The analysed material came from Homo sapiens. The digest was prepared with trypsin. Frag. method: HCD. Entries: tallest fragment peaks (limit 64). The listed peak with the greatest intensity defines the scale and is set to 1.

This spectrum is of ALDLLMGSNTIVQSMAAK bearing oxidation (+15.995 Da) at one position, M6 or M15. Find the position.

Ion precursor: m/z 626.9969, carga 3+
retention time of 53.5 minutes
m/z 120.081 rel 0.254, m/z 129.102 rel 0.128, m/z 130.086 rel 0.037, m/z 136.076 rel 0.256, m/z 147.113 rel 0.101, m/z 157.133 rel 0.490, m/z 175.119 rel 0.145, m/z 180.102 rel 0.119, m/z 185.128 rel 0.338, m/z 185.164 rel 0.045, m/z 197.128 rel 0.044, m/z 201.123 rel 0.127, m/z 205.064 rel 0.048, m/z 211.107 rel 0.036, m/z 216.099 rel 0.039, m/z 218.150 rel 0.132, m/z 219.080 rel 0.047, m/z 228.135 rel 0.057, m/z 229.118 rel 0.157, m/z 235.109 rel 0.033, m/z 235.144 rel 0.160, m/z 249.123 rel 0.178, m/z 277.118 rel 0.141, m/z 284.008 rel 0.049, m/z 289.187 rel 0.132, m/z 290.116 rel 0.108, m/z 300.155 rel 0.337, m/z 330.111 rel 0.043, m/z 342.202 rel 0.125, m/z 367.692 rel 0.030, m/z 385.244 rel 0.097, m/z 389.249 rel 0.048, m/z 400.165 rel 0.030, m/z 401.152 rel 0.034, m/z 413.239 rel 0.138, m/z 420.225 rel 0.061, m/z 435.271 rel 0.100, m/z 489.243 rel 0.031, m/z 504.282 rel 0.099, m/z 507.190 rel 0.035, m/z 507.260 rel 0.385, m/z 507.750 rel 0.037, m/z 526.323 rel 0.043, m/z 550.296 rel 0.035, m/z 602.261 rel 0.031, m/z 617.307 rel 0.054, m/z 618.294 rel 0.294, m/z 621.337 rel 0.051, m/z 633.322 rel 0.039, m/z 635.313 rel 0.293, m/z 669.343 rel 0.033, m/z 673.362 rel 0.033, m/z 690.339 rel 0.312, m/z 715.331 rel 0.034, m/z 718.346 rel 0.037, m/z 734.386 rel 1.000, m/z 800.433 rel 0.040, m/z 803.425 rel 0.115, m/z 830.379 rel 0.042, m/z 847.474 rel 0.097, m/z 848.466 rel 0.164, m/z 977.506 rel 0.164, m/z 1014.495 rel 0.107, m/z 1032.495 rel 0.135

M6 carries the modification: ALDLLM[Oxidation]GSNTIVQSMAAK. The site that agrees with y5 at 507.260, y6 at 635.313 and y7 at 734.386 is M6 and not M15.

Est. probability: 90%
Marked peaks: y7 (734.386) | a2 (157.133) | y5 (507.260) | b2 (185.128) | b3 (300.155) | y6-17 (618.294) | y6 (635.313) | internal-LD (229.118) | b4 (413.239) | b10 (1032.495) | y2 (218.150) | y3 (289.187) | y1-18 (129.102) | y2-17 (201.123) | internal-LDL (342.202) | internal-SMA (290.116) | b10-18 (1014.495) | y1 (147.113) | y8 (847.474) | a4 (385.244) | y4 (420.225) | internal-VQ (228.135) | y6-18 (617.307) | internal-M[Oxidation]G (205.064) | internal-SM (219.080) | b5 (526.323) | internal-NT (216.099) | y1-17 (130.086) | b6 (673.362) | y5-18 (489.243) | y7^2 (367.692)